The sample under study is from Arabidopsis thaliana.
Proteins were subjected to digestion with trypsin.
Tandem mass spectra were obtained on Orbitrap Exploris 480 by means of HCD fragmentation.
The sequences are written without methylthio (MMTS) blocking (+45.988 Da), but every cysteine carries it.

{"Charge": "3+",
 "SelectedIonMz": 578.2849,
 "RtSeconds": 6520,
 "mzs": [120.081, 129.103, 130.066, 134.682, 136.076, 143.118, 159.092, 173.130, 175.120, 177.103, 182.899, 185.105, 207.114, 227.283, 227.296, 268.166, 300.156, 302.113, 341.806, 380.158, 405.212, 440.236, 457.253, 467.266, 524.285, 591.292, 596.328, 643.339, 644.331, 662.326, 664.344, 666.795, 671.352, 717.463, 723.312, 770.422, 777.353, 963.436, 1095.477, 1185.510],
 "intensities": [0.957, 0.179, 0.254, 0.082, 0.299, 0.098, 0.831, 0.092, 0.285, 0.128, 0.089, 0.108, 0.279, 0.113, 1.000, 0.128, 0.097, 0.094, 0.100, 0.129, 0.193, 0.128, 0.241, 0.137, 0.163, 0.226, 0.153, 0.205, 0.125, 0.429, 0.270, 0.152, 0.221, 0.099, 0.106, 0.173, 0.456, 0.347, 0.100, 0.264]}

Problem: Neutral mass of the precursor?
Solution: By the relation M = (m/z − 1.00728) × 3, M is 1731.833 Da.

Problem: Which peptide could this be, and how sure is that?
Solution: PGIAQGFVWDAWTER, secure, 99%

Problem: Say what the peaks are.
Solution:
- 175.120: y1
- 405.212: y3
- 591.292: y4
- 662.326: y5
- 777.353: y6
- 963.436: y7
- 268.166: b3
- 467.266: b5
- 524.285: b6
- 671.352: b7
- 770.422: b8
- 302.113: int. WD
- 120.081: F immonium
- 159.092: W immonium

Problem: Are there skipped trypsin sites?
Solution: None were missed.

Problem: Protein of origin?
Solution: Transcriptional elongation regulator MINIYO (IYO, Q8GYU3), residues 298 to 312; the same sequence is also encoded elsewhere (other genes: 2).

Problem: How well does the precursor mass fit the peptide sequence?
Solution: The computed m/z is 578.2862; the error is therefore -2.3 ppm.